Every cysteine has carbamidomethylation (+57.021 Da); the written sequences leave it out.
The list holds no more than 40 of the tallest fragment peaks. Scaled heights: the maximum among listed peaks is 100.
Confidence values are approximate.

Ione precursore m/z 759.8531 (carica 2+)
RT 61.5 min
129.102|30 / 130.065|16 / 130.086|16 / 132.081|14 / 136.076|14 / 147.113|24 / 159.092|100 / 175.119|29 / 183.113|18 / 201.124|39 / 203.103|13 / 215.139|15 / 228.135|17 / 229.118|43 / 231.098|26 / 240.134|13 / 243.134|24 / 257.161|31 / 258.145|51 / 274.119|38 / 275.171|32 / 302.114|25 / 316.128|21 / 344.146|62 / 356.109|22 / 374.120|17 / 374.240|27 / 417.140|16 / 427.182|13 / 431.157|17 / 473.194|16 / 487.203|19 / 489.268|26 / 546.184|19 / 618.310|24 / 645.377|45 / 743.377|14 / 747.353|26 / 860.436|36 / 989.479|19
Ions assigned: y(1) +K = 147.11, y(2) +Q = 275.17, y(3) +V = 374.24, y(4) +D = 489.27, y(5) +E = 618.31, y(6) +E = 747.35, y(7) +L = 860.44, y(8) +E = 989.48, b(2) +ID = 229.12, b(3) +D = 344.15, y(1)-H2O = 129.10, y(1)-NH3 = 130.09, y(2)-H2O = 257.16, y(2)-NH3 = 258.15, a(2) = 201.12, internal EL-CO = 215.14, internal VQ = 228.14, internal EL = 243.13, internal DW-CO = 274.12, internal DW = 302.11, internal WE = 316.13, internal EED-H2O = 356.11, internal EED = 374.12, internal DDW = 417.14, internal DWE = 431.16, internal LEED = 487.20, internal DDWE = 546.18, imm(W) = 159.09
What it could be:
1) IDDWELEEDVQK (prob. 0.99)
Formula: C66H99N15O26 | Error: +2.0 ppm | Cleavages seen: 10 of 11 | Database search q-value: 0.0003 | From protein: Trans-2-enoyl-CoA reductase [NADH] (fabV, Q73Q47) | Measured neutral mass: 1517.692 Da | Residues the ladder does not order: I1-D2

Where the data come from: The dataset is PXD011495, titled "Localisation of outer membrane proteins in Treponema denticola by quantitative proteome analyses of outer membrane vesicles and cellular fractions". Species sampled: Treponema denticola ATCC 35405. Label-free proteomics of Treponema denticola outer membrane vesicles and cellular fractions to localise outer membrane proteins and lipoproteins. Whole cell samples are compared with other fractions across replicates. The sample was digested using trypsin. Spectra were recorded on Q Exactive using HCD fragmentation.